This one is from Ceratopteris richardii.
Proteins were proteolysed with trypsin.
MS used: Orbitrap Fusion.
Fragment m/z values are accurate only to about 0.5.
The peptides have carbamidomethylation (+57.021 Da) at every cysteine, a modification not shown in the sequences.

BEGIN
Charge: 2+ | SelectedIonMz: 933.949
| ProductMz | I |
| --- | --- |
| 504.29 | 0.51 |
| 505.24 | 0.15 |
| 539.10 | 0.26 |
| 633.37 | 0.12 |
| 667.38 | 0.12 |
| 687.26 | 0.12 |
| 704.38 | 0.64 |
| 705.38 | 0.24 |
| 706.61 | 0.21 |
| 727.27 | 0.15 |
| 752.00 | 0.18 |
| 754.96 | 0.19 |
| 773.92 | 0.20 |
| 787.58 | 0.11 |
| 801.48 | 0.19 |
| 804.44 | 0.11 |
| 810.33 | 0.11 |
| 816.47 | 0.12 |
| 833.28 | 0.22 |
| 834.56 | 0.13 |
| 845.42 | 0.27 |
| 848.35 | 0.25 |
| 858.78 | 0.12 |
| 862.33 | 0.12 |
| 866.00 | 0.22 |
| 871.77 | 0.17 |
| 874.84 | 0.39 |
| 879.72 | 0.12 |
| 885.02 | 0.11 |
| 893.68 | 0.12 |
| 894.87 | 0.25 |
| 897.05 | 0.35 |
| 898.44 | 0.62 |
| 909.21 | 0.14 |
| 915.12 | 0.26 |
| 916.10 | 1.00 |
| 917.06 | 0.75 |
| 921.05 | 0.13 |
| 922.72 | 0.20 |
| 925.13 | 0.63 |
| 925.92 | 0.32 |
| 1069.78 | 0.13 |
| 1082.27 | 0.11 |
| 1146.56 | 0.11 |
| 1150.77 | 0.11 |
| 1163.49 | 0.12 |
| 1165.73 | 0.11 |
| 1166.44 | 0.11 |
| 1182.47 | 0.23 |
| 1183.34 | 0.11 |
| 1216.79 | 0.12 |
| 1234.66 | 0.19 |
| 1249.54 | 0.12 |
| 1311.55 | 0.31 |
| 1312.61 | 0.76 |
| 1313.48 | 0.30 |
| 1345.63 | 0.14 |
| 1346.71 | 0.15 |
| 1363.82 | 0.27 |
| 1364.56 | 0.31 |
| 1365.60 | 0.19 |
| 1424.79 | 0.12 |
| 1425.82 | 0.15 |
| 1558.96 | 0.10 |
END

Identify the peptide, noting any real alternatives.
QNSLLETFTEAEPMRT, high, 99%

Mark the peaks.
m/z 704.38: y6
m/z 925.13: precursor-H2O++
m/z 504.29: y4
m/z 1311.55: y11
m/z 1363.82: b12
m/z 705.38: y6 isotope
m/z 1182.47: y10
m/z 833.28: y7
m/z 1234.66: b11
m/z 505.24: y4 isotope
m/z 1345.63: b12-H2O
m/z 1163.49: b10
m/z 633.37: y5
m/z 667.38: b6-H2O
m/z 687.26: y6-NH3
m/z 1424.79: y12
m/z 1146.56: b10-NH3
m/z 1183.34: y10 isotope

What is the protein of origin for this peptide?
Proteasome subunit beta (KP509_24G046300, A0A8T2RW87), residues 220 to 235.